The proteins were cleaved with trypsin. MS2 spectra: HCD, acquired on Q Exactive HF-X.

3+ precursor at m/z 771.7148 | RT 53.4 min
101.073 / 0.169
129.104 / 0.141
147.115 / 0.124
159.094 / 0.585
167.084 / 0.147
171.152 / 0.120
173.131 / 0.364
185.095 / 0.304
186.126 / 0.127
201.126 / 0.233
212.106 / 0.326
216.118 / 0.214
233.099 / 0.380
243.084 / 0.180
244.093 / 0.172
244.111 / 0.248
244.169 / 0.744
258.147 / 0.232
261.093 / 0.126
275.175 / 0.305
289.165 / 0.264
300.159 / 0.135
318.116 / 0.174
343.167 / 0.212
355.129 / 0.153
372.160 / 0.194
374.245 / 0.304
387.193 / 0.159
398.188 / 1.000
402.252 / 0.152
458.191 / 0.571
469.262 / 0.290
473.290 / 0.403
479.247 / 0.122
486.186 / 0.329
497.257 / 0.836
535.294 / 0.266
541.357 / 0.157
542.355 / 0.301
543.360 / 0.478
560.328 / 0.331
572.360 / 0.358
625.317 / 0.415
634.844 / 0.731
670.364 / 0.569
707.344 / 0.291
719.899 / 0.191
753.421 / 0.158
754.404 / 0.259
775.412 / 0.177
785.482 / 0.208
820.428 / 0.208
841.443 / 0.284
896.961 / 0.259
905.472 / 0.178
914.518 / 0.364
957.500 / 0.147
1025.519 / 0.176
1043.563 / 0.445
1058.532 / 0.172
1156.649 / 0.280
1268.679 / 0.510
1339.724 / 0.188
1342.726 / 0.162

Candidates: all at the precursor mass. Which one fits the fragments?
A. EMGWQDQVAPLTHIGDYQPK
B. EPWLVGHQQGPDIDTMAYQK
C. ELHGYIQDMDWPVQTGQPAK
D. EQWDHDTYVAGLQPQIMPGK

A, namely EMGWQDQVAPLTHIGDYQPK. Ion types: b and y; matched: 16 for A, 2 for B, 1 for C and 1 for D.

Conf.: 99%
Interpreted peaks: 147.115 (y1); 244.169 (y2); 535.294 (y4); 707.344 (y6); 820.428 (y7); 957.500 (y8); 479.247 (y8^2); 1058.532 (y9); 1268.679 (y11); 634.844 (y11^2); 1339.724 (y12); 670.364 (y12^2); 719.899 (y13^2); 841.443 (y15^2); 905.472 (y16^2); 261.093 (b2); 318.116 (b3); 129.104 (y1-18); 775.412 (y14-17^2); 896.961 (y16-17^2); 243.084 (b2-18); 486.186 (b4-18); 233.099 (a2); 343.167 (internal DQV); 101.073 (Imm-Q); 159.094 (Imm-W)
Probable co-eluting peptide: SLGELEENVVAINR (2+, m/z 771.92): 201.126 (b2); 258.147 (b3); 289.165 (y2); 387.193 (b4); 402.252 (y3); 473.290 (y4); 572.360 (y5); 914.518 (y8); 1043.563 (y9); 1156.649 (y10)